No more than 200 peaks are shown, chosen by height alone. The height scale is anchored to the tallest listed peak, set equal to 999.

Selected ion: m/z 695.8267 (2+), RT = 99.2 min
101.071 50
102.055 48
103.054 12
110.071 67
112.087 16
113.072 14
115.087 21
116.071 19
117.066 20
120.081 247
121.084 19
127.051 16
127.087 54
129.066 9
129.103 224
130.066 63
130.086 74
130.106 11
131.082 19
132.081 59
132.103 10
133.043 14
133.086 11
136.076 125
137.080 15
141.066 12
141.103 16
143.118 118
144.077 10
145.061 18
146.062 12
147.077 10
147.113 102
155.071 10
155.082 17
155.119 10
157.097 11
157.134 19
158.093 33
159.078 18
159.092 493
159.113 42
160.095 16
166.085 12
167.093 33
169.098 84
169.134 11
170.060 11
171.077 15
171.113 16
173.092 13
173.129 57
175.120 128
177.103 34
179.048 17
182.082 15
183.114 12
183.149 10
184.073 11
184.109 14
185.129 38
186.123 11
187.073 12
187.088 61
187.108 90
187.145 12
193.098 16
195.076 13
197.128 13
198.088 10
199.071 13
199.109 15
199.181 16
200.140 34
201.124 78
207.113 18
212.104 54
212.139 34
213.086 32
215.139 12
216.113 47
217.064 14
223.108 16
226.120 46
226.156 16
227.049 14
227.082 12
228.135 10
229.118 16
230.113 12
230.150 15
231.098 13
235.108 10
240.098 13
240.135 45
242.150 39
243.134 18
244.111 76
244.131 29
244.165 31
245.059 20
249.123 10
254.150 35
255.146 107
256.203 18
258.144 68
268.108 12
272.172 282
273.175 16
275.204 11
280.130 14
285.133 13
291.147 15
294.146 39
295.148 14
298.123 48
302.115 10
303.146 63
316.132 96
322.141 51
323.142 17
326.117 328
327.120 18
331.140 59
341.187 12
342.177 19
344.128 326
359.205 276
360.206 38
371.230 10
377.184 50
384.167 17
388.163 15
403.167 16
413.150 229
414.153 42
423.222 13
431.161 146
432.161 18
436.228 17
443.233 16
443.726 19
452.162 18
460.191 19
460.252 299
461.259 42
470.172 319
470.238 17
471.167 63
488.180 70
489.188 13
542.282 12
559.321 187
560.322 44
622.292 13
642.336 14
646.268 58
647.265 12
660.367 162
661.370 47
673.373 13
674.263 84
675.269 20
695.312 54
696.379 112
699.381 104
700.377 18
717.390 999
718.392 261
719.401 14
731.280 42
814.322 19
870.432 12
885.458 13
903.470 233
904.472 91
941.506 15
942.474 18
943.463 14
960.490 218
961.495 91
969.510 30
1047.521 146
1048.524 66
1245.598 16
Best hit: C(+39.99)TVSGWGTVTSPR
Reliability: fair
Peak annotations: 112.09 -> imm R-NH3, 117.07 -> int. SG-CO, 127.05 -> int. SG-H2O, 131.08 -> int. GT-CO, 141.07 -> int. GT-H2O, 145.06 -> int. SG, 158.09 -> y1-NH3, 159.08 -> int. GT, 159.09 -> imm W, 159.11 -> int. VS-CO, 160.10 -> imm W isotope, 169.10 -> int. VS-H2O, 173.13 -> int. TV-CO, 175.12 -> y1, 183.11 -> int. TV-H2O, 187.11 -> int. VS, 201.12 -> int. TV, 216.11 -> int. GW-CO, 217.06 -> a2, 226.12 -> int. VSG-H2O, 227.05 -> b2-H2O, 240.14 -> int. GTV-H2O, 244.11 -> int. GW, 244.13 -> int. VSG, 245.06 -> b2, 255.15 -> y2-NH3, 258.14 -> int. GTV, 272.17 -> y2, 273.18 -> y2 isotope, 316.13 -> a3, 326.12 -> b3-H2O, 327.12 -> b3-H2O isotope, 331.14 -> int. SGW, 342.18 -> y3-NH3, 344.13 -> b3, 359.21 -> y3, 360.21 -> y3 isotope, 388.16 -> int. SGWG, 403.17 -> a4, 413.15 -> b4-H2O, 414.15 -> b4-H2O isotope, 431.16 -> b4, 432.16 -> b4 isotope, 443.73 -> y8-NH3^2+, 460.25 -> y4, 461.26 -> y4 isotope, 470.17 -> b5-H2O, 488.18 -> b5, 489.19 -> b5 isotope, 559.32 -> y5, 560.32 -> y5 isotope, 646.27 -> a6, 660.37 -> y6, 661.37 -> y6 isotope, 674.26 -> b6, 675.27 -> b6 isotope, 699.38 -> y7-H2O, 717.39 -> y7, 718.39 -> y7 isotope, 719.40 -> y7 2nd isotope, 731.28 -> b7, 814.32 -> b8-H2O, 885.46 -> y8-H2O, 903.47 -> y8, 904.47 -> y8 isotope, 942.47 -> y9-H2O, 943.46 -> y9-NH3, 960.49 -> y9, 961.50 -> y9 isotope, 1047.52 -> y10, 1048.52 -> y10 isotope

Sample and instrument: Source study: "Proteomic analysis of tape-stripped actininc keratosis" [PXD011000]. The sample analysed here came from Homo sapiens. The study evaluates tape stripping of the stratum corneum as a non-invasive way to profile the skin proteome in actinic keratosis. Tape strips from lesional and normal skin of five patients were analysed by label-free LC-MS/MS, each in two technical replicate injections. Sample details: material: skin stratum corneum (tape strip); clinical group: actinic keratosis lesion. Enzyme used for proteolysis: trypsin. MS/MS on Q Exactive, fragmentation by HCD.